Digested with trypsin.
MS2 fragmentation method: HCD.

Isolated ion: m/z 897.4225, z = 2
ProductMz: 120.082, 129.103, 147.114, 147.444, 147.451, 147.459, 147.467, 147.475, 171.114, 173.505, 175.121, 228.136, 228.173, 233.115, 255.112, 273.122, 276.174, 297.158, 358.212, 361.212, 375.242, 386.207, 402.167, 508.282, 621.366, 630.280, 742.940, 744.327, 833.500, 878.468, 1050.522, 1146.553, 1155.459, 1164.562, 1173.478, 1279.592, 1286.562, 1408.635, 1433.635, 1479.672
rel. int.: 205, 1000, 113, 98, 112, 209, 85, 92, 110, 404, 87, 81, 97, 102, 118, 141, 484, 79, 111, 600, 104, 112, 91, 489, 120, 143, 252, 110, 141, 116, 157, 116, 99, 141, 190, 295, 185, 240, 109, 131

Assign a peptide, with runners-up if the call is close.
#1 LGGSAEDNGDEQIFKVD (0.99)

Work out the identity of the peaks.
y2 (233.115) | y3 (361.212) | y4 (508.282) | y5 (621.366) | y7 (878.468) | y9 (1050.522) | y10 (1164.562) | y11 (1279.592) | y12 (1408.635) | y13 (1479.672) | b2 (171.114) | b3 (228.136) | b5 (386.207) | b7 (630.280) | b8 (744.327) | b12 (1173.478) | b13 (1286.562) | b14 (1433.635) | y10-H2O (1146.553) | b4-H2O (297.158) | b12-H2O (1155.459) | a5 (358.212) | KV internal (228.173) | GGSA internal (273.122) | FK internal (276.174) | FKV internal (375.242) | imm(F) (120.082)